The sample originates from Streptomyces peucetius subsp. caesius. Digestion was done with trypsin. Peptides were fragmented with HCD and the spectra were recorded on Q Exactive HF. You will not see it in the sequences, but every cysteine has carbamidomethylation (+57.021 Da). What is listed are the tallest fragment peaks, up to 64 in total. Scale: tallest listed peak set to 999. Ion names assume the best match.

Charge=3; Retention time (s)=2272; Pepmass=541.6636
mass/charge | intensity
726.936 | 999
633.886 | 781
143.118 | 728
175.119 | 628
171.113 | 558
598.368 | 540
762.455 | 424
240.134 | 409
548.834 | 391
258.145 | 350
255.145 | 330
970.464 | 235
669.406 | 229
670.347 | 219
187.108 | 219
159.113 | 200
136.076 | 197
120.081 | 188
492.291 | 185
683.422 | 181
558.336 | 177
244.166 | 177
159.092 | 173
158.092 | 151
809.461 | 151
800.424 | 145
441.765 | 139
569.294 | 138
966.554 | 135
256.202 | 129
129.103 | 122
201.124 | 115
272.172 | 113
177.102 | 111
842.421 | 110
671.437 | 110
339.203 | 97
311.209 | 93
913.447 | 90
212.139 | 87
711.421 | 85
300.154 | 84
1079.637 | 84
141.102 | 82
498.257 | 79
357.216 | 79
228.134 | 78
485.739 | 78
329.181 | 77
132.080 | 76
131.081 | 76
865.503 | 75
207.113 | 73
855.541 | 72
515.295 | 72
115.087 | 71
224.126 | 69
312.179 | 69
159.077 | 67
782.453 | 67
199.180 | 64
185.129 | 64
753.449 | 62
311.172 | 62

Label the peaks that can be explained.
175.119 -> y1, 669.406 -> y7, 441.765 -> y9 2+, 492.291 -> y10 2+, 548.834 -> y11 2+, 598.368 -> y12 2+, 633.886 -> y13 2+, 683.422 -> y14 2+, 726.936 -> y15 2+, 762.455 -> y16 2+, 171.113 -> b2, 258.145 -> b3, 357.216 -> b4, 158.092 -> y1-NH3, 865.503 -> y9-NH3, 966.554 -> y10-NH3, 1079.637 -> y11-NH3, 753.449 -> y16-H2O 2+, 240.134 -> b3-H2O, 339.203 -> b4-H2O, 143.118 -> a2, 131.081 -> int. AS-CO, 159.077 -> int. AS, 159.113 -> int. SV-CO, 187.108 -> int. SV, 329.181 -> int. ASVA

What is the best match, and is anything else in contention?
VASVAVITGRPAGVAVR, probability 0.99
Probably mixed in: IGGWTAWHR (2+), giving 228.134 -> b3, 312.179 -> y2, 498.257 -> y3, 569.294 -> y4, 670.347 -> y5, 913.447 -> y7, 970.464 -> y8